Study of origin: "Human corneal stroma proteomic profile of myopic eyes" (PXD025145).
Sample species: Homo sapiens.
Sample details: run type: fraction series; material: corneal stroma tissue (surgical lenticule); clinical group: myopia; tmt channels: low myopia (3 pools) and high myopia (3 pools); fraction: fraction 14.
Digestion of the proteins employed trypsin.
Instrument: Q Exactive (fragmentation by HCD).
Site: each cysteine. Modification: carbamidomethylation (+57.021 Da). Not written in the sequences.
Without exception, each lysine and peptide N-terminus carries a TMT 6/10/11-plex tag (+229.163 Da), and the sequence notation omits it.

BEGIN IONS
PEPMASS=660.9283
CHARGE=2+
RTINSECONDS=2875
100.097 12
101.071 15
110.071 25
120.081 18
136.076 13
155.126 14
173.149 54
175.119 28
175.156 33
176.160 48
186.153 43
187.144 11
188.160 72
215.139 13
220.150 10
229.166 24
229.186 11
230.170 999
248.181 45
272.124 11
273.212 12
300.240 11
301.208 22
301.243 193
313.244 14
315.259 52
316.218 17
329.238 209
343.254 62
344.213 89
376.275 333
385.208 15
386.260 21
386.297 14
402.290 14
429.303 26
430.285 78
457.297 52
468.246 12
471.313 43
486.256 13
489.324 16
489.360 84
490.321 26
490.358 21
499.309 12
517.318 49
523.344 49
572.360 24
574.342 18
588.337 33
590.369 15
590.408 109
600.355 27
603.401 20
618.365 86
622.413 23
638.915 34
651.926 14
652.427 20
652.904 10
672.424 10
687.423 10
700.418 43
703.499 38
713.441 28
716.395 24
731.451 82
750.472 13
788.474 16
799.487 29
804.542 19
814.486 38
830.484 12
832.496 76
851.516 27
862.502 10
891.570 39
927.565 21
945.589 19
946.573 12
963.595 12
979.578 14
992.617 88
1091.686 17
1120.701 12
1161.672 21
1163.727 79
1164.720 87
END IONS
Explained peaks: 376.275 [y1] | 489.360 [y2] | 590.408 [y3] | 703.499 [y4] | 804.542 [y5] | 891.570 [y6] | 992.617 [y7] | 329.238 [b1] | 430.285 [b2] | 517.318 [b3] | 618.365 [b4] | 731.451 [b5] | 832.496 [b6] | 945.589 [b7] | 499.309 [b3-H2O] | 600.355 [b4-H2O] | 713.441 [b5-H2O] | 814.486 [b6-H2O] | 927.565 [b7-H2O] | 301.243 [a1] | 402.290 [a2] | 489.324 [a3] | 590.369 [a4] | 651.926 [precursor-H2O++] | 230.170 [whole tag] | 652.427 [precursor-H2O++ isotope]
Proposed sequence: VTSTLTIK 0.99
Modified residues: only the fixed ones; Calculated mass: 1319.8430 Da; Backbone bonds with an ion: 7 of 7; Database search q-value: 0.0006